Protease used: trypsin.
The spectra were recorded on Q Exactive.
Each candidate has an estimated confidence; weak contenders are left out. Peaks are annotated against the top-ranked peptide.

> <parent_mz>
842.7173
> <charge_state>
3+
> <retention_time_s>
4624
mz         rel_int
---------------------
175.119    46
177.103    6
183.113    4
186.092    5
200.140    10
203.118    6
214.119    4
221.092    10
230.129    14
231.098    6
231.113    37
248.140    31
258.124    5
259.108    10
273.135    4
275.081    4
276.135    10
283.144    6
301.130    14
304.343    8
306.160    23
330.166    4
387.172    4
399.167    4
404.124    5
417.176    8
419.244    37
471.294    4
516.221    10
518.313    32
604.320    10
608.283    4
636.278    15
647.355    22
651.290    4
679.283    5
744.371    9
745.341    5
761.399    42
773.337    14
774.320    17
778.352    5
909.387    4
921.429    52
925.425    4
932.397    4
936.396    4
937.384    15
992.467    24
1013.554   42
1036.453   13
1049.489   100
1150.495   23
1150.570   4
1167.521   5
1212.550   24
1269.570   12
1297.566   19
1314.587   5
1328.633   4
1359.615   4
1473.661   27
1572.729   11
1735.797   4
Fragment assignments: {"175.12": "y1+ +R", "306.16": "y2+ +M", "419.24": "y3+ +L", "518.31": "y4+ +V", "647.36": "y5+ +E", "761.40": "y6+ +N", "921.43": "y7+ +C(cam)", "992.47": "y8+ +A", "1049.49": "y9+ +G", "1212.55": "y10+ +Y", "1359.62": "y11+ +F", "1473.66": "y13+ +GG", "1572.73": "y14+ +V", "1735.80": "y15+ +Y", "276.14": "b2+ +QF", "1167.52": "b11+", "1314.59": "b12+ +F", "744.37": "y6-NH3+", "778.35": "y14-NH3++", "258.12": "b2-H2O+", "259.11": "b2-NH3+", "417.18": "b4-NH3+", "636.28": "b6-H2O+", "773.34": "b7-H2O+", "774.32": "b7-NH3+", "387.17": "b7-H2O++", "936.40": "b8-H2O+", "937.38": "b8-NH3+", "1036.45": "b9-NH3+", "1150.50": "b11-NH3+", "1297.57": "b12-NH3+", "248.14": "a2+", "214.12": "int VGG", "221.09": "int GY", "273.14": "int YH-CO", "275.08": "int C(cam)N", "301.13": "int YH", "404.12": "int C(cam)NE"}
Peptide call: QFGTGYHYVGGFYGAC(cam)NEVLMR
Estimated probability: 99%
Lower-ranked matches: none found
Modified residues: carbamidomethylation on C16; Chemical formula: C114H160N30O32S2; Monoisotopic mass: 2525.1256 Da; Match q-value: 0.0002; Measured neutral mass: 2525.130 Da; Stretches of unproven order: Q1-F2, G3-H7